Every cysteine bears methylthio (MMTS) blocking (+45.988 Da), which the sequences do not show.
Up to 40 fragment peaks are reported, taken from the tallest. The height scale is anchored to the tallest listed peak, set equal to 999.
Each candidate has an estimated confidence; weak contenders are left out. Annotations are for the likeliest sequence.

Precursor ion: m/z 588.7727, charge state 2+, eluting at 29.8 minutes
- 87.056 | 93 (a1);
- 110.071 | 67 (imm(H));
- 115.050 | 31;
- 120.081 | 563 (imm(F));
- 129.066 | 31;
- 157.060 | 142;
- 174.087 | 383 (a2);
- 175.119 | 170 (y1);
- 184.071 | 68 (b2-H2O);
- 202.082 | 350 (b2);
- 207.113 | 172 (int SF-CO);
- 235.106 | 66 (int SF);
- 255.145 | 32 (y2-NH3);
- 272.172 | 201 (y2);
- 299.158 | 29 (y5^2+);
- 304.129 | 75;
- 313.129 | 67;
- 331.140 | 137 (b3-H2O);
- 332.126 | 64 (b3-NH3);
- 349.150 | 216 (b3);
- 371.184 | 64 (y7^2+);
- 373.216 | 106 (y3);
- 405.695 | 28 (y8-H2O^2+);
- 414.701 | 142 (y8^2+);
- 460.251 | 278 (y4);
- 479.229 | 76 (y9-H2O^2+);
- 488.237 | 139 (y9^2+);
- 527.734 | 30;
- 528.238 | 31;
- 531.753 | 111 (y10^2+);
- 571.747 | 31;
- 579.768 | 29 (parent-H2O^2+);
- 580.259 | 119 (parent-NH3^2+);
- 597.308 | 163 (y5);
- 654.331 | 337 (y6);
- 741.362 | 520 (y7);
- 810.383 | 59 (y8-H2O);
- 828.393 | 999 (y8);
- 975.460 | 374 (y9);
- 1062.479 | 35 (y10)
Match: NSFSSGHSTPR 99%
Mods: none | Formula: C48H73N17O18 | Calculated monoisotopic mass: 1175.5319 Da | Bonds covered: 10 of 10 | Source protein: Protein LDB19 (LDB19, Q12502) | Residues: 237-247 | Stretches of unproven order: none

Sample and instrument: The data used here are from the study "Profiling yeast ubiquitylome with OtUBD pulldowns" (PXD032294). Organism(s): Saccharomyces cerevisiae. Sample conditions: material: whole cell lysate, affinity pulldown eluate; medium: YPD; time: mid-exponential phase. Digestion enzyme: trypsin. Which instrument? Q Exactive.